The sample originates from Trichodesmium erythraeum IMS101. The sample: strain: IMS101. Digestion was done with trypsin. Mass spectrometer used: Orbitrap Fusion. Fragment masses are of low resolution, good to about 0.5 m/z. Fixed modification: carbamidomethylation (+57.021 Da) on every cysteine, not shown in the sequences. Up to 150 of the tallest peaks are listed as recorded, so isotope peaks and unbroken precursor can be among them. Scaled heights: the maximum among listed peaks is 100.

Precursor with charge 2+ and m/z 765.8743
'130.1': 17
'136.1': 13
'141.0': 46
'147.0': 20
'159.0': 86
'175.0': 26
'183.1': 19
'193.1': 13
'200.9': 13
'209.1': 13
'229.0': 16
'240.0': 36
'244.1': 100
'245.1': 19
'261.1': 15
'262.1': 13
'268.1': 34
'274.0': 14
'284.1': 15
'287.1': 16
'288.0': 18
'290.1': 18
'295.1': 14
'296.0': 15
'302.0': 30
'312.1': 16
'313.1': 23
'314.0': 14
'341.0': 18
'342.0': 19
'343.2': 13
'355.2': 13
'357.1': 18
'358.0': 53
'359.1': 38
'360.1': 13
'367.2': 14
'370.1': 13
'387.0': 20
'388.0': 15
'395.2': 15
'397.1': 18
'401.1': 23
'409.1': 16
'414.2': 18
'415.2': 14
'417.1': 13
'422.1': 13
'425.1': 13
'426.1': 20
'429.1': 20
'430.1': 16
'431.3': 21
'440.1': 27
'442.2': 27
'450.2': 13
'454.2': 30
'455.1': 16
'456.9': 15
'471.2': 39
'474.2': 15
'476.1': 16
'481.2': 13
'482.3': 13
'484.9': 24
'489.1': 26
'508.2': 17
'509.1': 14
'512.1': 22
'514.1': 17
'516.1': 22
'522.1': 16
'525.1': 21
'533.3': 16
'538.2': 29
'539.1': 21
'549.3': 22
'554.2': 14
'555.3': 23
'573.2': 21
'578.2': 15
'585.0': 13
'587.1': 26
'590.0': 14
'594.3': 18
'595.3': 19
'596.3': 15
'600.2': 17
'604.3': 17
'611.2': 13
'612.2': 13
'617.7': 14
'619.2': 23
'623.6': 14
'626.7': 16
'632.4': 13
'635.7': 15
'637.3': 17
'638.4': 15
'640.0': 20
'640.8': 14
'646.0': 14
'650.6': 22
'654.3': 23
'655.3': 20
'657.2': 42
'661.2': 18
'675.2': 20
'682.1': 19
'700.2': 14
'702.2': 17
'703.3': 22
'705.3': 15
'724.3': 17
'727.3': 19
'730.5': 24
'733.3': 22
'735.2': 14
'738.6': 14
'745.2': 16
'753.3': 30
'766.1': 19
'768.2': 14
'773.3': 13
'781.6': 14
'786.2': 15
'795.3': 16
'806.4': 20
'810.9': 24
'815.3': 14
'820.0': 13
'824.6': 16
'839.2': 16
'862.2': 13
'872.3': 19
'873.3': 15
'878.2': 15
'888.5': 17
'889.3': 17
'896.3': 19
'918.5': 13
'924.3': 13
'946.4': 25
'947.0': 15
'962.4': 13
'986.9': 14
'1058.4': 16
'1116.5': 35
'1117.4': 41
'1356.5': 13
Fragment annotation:
147.0  y1
159.0  immonium W
229.0  b2
244.1  y2
358.0  y3
397.1  b3-H2O
415.2  b3
454.2  b4-H2O
471.2  y4
657.2  y5
727.3  b6-H2O
745.2  b6
946.4  y7
1116.5  y9
Likeliest peptide: LDWGLCEWLNPK (high, 99%)
Formula: C71H103N17O19S; Error: +0.2 ppm; Backbone bonds with an ion: 9 of 11; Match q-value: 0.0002; Protein match: Phosphoglycerate mutase (Tery_2127, Q113G3); Residues: 82-93; Species: Trichodesmium erythraeum; Observed mass: 1529.734 Da; Stretches of unproven order: L1-D2, G4-L5